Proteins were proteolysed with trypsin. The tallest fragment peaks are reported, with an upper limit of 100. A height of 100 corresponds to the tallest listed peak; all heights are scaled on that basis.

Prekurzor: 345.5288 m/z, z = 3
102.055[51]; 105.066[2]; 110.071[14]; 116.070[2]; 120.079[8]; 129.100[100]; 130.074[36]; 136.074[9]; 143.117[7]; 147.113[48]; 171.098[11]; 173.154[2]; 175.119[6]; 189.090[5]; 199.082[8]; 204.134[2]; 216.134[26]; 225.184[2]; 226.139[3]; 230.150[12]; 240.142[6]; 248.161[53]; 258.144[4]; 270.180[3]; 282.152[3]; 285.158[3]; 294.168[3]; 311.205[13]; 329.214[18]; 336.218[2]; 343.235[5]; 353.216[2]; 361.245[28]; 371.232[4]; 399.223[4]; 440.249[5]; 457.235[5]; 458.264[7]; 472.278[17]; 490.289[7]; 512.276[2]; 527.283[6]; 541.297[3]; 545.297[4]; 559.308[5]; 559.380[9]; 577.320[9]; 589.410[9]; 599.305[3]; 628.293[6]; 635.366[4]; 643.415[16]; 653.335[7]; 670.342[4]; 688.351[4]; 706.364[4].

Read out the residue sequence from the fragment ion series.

The neutral mass of the precursor (m/z 345.5288, 3+) is 1033.565 Da.

y series, read from the C-terminus, starting from water plus a proton (19.018):
y1 147.113: +128.095 = K
y2 248.161: +101.048 = T
y3 361.245: +113.084 = L/I
y4 490.289: +129.044 = E
y5 577.320: +87.031 = S
y6 706.364: +129.044 = E
Delta (MH+ - last y): 328.21 = a gap (residues unknown)

Here is the b series, read from the N-terminus and starting from a proton (1.007):
b2 216.134: +215.127 = a gap that could be K + S
b4 458.264: +242.130 = a gap that could be E + L/I, or K + N
b5 545.297: +87.033 = S

Across the two ladders, b 216.134 to the complement of y 706.364: 113.08 = L/I

These singly charged ions give only part of the sequence: <215.127>LESELTK. L stands for leucine or isoleucine, which have the same mass.

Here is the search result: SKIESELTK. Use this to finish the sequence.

SK accounts for the 215.127 gap (calc. 215.127).
The peptide's calculated mass is 1033.566 Da.

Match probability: 0.99
Peak annotations: E immonium = 102.055, y2-NH3^2+ = 116.070, y1 = 147.113, b2 = 216.134, y2-H2O = 230.150, y2 = 248.161, b3-H2O = 311.205, y3-H2O = 343.235, int(KIE-H2O) = 353.216, y3 = 361.245, int(KIE) = 371.232, b4-H2O = 440.249, b4 = 458.264, y4-H2O = 472.278, y4 = 490.289, b5-H2O = 527.283, b5 = 545.297, y5-H2O = 559.308, y5 = 577.320, y6-H2O = 688.351, y6 = 706.364